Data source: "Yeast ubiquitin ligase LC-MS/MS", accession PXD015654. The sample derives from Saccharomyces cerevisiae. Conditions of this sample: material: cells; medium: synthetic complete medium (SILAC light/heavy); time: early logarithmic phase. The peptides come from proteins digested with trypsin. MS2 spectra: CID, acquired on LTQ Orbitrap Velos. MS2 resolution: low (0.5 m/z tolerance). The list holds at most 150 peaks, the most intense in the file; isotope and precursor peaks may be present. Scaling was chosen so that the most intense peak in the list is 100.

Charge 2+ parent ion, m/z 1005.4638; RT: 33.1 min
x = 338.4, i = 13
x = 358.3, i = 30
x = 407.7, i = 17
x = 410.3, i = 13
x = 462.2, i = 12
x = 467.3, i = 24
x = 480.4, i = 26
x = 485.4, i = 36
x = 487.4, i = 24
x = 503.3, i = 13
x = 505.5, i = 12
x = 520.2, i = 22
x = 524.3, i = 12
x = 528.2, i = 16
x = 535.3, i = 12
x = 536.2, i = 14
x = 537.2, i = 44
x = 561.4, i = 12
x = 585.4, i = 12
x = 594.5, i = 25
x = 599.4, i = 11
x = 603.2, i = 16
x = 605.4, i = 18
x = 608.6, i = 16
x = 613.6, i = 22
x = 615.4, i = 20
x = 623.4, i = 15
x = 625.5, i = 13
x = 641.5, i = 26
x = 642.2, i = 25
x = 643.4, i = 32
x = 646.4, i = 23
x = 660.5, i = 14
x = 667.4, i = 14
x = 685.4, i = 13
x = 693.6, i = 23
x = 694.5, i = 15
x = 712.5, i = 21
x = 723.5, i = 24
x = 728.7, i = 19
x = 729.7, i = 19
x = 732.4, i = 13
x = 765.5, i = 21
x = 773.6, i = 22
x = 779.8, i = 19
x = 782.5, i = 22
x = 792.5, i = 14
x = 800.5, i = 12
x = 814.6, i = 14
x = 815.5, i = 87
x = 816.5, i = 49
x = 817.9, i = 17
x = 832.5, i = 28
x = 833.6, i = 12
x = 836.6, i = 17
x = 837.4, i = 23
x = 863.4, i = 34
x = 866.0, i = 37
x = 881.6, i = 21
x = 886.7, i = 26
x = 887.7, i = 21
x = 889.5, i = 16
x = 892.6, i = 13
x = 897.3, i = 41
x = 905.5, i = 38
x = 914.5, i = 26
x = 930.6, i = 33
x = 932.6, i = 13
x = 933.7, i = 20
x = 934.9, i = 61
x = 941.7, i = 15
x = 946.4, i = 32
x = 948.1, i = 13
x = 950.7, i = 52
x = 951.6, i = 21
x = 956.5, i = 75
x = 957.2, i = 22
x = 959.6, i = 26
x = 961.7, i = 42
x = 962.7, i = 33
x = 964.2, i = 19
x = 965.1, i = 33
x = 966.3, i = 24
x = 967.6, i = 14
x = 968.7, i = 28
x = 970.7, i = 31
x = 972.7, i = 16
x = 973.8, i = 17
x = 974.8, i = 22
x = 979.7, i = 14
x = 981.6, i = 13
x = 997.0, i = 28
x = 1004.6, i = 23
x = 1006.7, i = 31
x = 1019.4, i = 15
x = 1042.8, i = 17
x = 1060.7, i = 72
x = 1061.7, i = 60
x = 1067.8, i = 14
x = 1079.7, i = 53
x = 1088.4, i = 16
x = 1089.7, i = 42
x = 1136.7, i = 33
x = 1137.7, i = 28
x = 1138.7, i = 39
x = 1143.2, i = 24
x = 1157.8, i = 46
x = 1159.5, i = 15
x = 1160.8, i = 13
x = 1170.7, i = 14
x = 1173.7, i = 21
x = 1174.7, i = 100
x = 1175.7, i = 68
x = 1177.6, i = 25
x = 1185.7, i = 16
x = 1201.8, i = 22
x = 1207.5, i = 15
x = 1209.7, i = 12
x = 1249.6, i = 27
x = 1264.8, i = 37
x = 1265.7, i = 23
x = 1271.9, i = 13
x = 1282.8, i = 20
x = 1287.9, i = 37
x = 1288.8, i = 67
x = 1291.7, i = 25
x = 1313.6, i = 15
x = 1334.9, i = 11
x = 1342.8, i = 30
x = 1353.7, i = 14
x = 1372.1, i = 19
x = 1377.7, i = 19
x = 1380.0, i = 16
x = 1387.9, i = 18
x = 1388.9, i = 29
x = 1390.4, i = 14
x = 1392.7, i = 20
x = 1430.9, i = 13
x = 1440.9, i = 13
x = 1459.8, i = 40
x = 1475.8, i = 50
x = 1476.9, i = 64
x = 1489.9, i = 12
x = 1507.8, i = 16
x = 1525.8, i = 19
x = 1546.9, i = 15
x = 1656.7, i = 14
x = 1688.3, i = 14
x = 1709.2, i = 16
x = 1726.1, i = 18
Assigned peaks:
mz,ion
1174.7,y12
815.5,y8
1060.7,y11
1175.7,y12+i
1061.7,y11+i
1475.8,y15
816.5,y8+i
1287.9,y13
485.4,y4
1388.9,y14
886.7,y9
641.5,y6
1177.6,b12-H2O
487.4,y10(2+)
723.5,b7
1525.8,b16
728.7,y7
836.6,b8
973.8,y10
1507.8,b16-H2O
1546.9,y16
338.4,y3
932.6,b9-H2O
535.3,b5
Peptide: SC(cam)DTASTLNSSASSGVFANK(+6) [very high, 99%]
Chemical formula: C74[13C]6H130N24O34S | Calculated mass: 2008.9103 Da | Error: +1.4 ppm | Intensity explained: 23% | Backbone bonds with an ion: 13 of 19 | Protein's organism: Saccharomyces cerevisiae